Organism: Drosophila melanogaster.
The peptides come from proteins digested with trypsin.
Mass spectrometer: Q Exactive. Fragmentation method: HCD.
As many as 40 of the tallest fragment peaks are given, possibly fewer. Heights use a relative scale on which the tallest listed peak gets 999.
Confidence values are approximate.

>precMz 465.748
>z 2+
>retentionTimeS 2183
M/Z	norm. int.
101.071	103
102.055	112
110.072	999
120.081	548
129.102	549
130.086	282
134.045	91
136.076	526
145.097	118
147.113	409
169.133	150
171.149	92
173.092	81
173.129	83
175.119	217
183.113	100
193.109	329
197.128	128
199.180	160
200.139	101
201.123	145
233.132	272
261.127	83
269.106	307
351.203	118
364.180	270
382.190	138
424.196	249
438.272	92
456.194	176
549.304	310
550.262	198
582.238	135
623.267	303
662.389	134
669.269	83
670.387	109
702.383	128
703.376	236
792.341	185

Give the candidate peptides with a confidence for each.
HMLPTGFK - 99%

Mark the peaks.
{"110.072": "imm H", "120.081": "imm F", "129.102": "y1-H2O", "130.086": "y1-NH3", "147.113": "y1", "269.106": "b2", "351.203": "y3", "364.180": "b3-H2O", "382.190": "b3", "549.304": "y5", "662.389": "y6"}

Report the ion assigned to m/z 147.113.
You are looking at y1 at m/z 147.113, which corresponds to the last residue (K), charge 1+.

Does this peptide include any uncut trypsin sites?
No, none.

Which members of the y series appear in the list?
y1, y3, y5 and y6.

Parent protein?
Large ribosomal subunit protein eL32 (RpL32, P04359), residues 67 to 74; number of other genes with the same peptide: 1.